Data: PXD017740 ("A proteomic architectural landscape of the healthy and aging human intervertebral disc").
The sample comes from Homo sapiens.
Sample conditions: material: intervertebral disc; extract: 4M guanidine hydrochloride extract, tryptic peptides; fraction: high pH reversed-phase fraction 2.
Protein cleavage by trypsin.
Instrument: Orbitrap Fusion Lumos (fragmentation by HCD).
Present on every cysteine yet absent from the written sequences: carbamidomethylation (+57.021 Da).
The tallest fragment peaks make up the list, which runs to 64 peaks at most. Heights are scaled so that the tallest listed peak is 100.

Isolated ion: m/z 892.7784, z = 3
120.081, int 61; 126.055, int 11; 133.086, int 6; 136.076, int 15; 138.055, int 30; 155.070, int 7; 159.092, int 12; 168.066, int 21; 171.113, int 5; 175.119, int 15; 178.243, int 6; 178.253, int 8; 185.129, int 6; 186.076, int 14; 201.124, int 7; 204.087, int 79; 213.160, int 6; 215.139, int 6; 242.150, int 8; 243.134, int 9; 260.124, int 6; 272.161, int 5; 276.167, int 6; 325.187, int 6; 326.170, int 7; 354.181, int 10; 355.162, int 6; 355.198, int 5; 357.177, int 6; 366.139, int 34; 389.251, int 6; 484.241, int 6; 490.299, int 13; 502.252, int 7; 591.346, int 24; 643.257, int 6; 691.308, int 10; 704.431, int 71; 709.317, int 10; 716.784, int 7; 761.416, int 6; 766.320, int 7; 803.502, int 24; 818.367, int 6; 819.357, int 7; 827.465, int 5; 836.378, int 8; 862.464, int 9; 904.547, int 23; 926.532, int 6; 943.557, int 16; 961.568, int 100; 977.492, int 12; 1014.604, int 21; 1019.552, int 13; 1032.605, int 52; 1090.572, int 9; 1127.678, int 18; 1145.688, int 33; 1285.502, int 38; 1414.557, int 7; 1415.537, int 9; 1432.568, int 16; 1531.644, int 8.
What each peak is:
120.081: immonium F
136.076: immonium Y
175.119: y1
185.129: LA internal
201.124: TV internal
213.160: VL internal
215.139: TL internal
242.150: LAG internal
243.134: LE internal
260.124: b3
272.161: GTL internal
276.167: y2
355.198: b4-18
389.251: y3
484.241: b5-18
490.299: y4
502.252: b5
591.346: y5
704.431: y6
803.502: y7
818.367: b8-18
819.357: b8-17
836.378: b8
904.547: y8
943.557: y9-18
961.568: y9
1014.604: y10-18
1032.605: y10
1127.678: y11-18
1145.688: y11
1285.502: b12
1414.557: b13-18
1415.537: b13-17
1432.568: b13
1531.644: b14
Candidate: TGTLEGNYCSSDFVLAGTVITTITR (99%)
Theoretical neutral mass: 2675.3112 Da | Species: Homo sapiens | Neutral mass: 2675.313 Da | Order not fixed by the main ion series: T1-T3, L4-E5, G6-Y8, C9-D12